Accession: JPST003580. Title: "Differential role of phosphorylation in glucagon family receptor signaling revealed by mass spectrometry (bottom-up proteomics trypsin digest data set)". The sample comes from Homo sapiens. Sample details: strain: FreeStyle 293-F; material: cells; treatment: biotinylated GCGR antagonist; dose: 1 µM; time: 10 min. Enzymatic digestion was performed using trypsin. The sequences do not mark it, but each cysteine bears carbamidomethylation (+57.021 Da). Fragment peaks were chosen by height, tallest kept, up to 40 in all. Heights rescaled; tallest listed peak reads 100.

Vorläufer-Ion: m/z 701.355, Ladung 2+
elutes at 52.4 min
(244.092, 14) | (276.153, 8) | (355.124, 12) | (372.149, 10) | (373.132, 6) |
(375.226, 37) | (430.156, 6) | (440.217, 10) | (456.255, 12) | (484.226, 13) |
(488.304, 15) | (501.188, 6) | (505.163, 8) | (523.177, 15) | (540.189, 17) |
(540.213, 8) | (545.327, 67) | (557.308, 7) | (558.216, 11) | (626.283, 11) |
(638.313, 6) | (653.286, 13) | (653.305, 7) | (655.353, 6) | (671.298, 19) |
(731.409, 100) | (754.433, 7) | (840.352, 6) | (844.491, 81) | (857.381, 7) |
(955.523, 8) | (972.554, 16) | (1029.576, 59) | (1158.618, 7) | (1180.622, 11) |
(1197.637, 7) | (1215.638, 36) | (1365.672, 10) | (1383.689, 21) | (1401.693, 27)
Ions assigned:
276.153: y2
375.226: y3
488.304: y4
545.327: y5
731.409: y6
844.491: y7
972.554: y8
1029.576: y9
1158.618: y10
1215.638: y11
244.092: b3
373.132: b4
430.156: b5
558.216: b6
671.298: b7
857.381: b8
955.523: y8-NH3
1197.637: y11-H2O
355.124: b4-H2O
540.213: b6-H2O
653.286: b7-H2O
840.352: b8-NH3
1401.693: prec
372.149: int GEGQ
Leading candidate: GEGEGQIWGLVEK
Probability correct: 0.99
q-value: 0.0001
Taxon: Homo sapiens